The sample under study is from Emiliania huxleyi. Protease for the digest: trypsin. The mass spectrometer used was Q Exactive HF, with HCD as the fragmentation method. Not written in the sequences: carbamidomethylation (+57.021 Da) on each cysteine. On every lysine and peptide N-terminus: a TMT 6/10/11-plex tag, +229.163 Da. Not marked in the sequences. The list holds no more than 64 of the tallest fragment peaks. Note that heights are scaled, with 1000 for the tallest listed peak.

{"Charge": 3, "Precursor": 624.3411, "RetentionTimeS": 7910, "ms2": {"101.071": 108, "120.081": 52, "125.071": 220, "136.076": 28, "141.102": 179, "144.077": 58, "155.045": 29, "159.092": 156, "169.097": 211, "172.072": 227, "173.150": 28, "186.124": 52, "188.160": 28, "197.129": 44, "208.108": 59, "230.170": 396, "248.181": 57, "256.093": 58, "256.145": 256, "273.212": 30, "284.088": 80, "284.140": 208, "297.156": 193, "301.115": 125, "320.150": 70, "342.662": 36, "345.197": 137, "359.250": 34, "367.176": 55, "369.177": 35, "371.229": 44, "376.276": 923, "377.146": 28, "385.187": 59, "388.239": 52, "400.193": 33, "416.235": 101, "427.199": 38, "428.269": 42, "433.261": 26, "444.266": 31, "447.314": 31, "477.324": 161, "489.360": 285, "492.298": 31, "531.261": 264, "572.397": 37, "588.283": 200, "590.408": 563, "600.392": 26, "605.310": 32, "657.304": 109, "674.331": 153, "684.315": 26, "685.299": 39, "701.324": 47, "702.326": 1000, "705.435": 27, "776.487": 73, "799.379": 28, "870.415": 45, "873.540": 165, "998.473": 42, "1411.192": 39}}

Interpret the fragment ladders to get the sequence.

The neutral mass is 1870.001 Da for the 3+ precursor at m/z 624.3411.

Reading from the C-terminal end, the y series starts at water plus a proton (19.018):
y1 376.276: +357.258 = K(+229.16)
y2 489.360: +113.084 = L/I
y3 590.408: +101.048 = T
y4 776.487: +186.079 = W
y5 873.540: +97.053 = P
Remaining mass between the last y ion and MH+: 997.47 = an unresolved gap

Start at 1.007 (a proton) and follow the b series from the N-terminus:
b1 345.197: +344.190 = D with the terminal +229.16
b2 416.235: +71.038 = A
b3 531.261: +115.026 = D
b4 588.283: +57.022 = G
b5 702.326: +114.043 = N
b6 799.379: +97.053 = P
b7 870.415: +71.036 = A
b8 998.473: +128.058 = Q

DADGNPAQPWTIK is the matched peptide, and its calculated mass is 1869.999 Da. The mass differences alone cannot distinguish L from I.

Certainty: 99%
Peak assignments: Imm-Q = 101.071 | internal PA-CO = 141.102 | internal GN-CO = 144.077 | Imm-W = 159.092 | internal PA = 169.097 | internal GN = 172.072 | cleaved tag = 230.170 | internal PW-CO = 256.145 | internal PW = 284.140 | internal PAQ = 297.156 | b(1) = 345.197 | y(1)-NH3 = 359.250 | internal PWT-H2O = 367.176 | y(1) = 376.276 | internal PWT = 385.187 | a(2) = 388.239 | b(2) = 416.235 | y(5)-H2O(2+) = 428.269 | y(2) = 489.360 | y(6)-H2O(2+) = 492.298 | b(3) = 531.261 | y(3)-H2O = 572.397 | b(4) = 588.283 | y(3) = 590.408 | a(5) = 674.331 | b(5)-H2O = 684.315 | b(5)-NH3 = 685.299 | b(5) = 702.326 | y(4) = 776.487 | b(6) = 799.379 | b(7) = 870.415 | y(5) = 873.540 | b(8) = 998.473